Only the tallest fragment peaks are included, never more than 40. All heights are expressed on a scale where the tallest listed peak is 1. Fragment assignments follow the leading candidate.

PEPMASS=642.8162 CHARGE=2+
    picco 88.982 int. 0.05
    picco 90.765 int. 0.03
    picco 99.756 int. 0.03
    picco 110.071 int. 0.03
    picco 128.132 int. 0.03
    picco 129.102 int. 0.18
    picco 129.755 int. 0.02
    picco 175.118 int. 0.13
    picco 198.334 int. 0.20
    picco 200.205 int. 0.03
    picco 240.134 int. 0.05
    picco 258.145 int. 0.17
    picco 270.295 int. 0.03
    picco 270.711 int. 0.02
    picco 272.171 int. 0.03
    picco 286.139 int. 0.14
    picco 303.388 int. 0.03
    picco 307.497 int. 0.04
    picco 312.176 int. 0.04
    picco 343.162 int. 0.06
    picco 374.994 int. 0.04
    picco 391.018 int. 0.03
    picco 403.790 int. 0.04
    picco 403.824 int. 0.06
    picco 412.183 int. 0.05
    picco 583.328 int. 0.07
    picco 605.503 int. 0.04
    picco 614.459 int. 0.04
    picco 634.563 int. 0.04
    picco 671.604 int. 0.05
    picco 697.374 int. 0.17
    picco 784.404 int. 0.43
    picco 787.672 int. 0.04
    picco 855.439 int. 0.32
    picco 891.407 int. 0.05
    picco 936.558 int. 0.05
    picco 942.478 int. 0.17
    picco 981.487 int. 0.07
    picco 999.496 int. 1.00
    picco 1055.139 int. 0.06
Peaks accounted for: 175.118: y1 +R; 312.176: y2 +H; 583.328: y5 +ASI; 697.374: y6 +N; 784.404: y7 +S; 855.439: y8 +A; 942.478: y9 +S; 999.496: y10 +G; 286.139: b3 +(+42.01)-SGV; 343.162: b4 +G; 981.487: y10-H2O; 412.183: b5-H2O; 258.145: a3; 110.071: imm(H)
Hits: {"(+42.01)-SGVGSASNASIHR": "secure, 99%"}
PTMs: acetylation on the N-terminus
Molecular formula: C51H85N19O20
Calculated mass: 1283.6218 Da
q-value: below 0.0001
Observed mass: 1283.618 Da

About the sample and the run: The biological source of the sample is Schistosoma mansoni. Sample conditions: material: esophageal fragment of adult worm; time: adult, 45 days after mouse infection. enzyme=trypsin. MS instrument: Q Exactive HF.